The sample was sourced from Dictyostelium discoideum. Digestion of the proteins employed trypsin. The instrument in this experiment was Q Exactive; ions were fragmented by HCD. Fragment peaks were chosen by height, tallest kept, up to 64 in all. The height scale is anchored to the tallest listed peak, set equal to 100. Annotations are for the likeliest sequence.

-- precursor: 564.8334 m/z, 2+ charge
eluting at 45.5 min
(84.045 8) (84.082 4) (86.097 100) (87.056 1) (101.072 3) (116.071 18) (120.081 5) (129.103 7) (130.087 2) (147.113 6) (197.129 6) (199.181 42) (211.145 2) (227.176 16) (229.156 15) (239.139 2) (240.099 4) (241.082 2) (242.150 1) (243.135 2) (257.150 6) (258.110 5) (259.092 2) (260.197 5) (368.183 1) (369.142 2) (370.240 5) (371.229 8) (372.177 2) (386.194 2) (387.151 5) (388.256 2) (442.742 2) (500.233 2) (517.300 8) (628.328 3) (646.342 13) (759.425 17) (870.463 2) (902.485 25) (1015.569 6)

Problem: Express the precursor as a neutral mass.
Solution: 1127.652 Da, which is the difference m/z − 1.00728 multiplied by 2.

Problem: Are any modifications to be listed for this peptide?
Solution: Yes, specifically methylation on E3.

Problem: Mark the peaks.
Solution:
- 147.113: y1+
- 260.197: y2+
- 388.256: y3+
- 517.300: y4+
- 646.342: y5+
- 759.425: y6+
- 902.485: y7+
- 1015.569: y8+
- 227.176: b2+
- 129.103: y1-H2O+
- 130.087: y1-NH3+
- 371.229: y3-NH3+
- 628.328: y5-H2O+
- 442.742: y7-H2O++
- 199.181: a2+
- 229.156: int. LE[+14.0157]-CO
- 239.139: int. LE[+14.0157]-H2O
- 240.099: int. EQ-H2O
- 241.082: int. EE-H2O
- 242.150: int. QL
- 243.135: int. LE
- 257.150: int. LE[+14.0157]
- 258.110: int. EQ
- 259.092: int. EE
- 368.183: int. E[+14.0157]LE-H2O
- 369.142: int. EEQ-H2O
- 372.177: int. LEE
- 386.194: int. E[+14.0157]LE
- 387.151: int. EEQ
- 500.233: int. LEEQ
- 84.045: E-H2O immonium
- 84.082: K-NH3 immonium
- 86.097: L/I immonium
- 101.072: Q immonium

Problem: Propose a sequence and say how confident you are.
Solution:
1) ILE[+14.0157]LEEQLK (high, 90%)

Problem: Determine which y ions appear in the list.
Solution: y1, y2, y3, y4, y5, y6, y7 and y8.

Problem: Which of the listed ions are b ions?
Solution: b2.